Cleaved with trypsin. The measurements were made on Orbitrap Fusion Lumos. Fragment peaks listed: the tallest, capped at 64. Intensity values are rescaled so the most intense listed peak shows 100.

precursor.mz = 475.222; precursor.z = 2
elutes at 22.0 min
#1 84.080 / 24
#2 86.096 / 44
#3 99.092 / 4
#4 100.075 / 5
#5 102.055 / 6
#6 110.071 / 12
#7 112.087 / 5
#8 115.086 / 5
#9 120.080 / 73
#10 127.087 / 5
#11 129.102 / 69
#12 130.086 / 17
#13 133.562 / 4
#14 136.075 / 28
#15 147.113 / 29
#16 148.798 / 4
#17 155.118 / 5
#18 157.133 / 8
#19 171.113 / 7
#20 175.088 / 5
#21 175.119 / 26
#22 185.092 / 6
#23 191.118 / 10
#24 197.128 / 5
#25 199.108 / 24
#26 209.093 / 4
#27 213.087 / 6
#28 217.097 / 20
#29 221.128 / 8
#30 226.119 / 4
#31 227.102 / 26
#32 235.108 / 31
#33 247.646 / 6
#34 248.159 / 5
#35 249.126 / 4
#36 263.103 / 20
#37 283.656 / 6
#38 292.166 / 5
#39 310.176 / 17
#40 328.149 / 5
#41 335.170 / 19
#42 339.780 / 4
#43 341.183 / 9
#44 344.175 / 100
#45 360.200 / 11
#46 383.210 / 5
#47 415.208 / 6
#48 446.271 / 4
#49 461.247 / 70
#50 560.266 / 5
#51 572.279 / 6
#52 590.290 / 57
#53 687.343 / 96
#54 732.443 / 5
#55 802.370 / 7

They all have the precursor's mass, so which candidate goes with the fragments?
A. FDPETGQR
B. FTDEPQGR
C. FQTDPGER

FDPETGQR, choice A. Matches (b and y ions) = 8 for A, 4 for B and 2 for C.

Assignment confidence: very strong, 99%
Marked peaks: E immonium 102.055 | R-17 immonium 112.087 | F immonium 120.080 | y1 175.119 | int. DP-28 185.092 | int. PE-28 199.108 | int. PE-18 209.093 | int. DP 213.087 | int. PE 227.102 | a2 235.108 | b2 263.103 | int. PET 328.149 | y6-18(2+) 335.170 | y6(2+) 344.175 | y3 360.200 | y4 461.247 | y5-18 572.279 | y5 590.290 | y6 687.343 | y7 802.370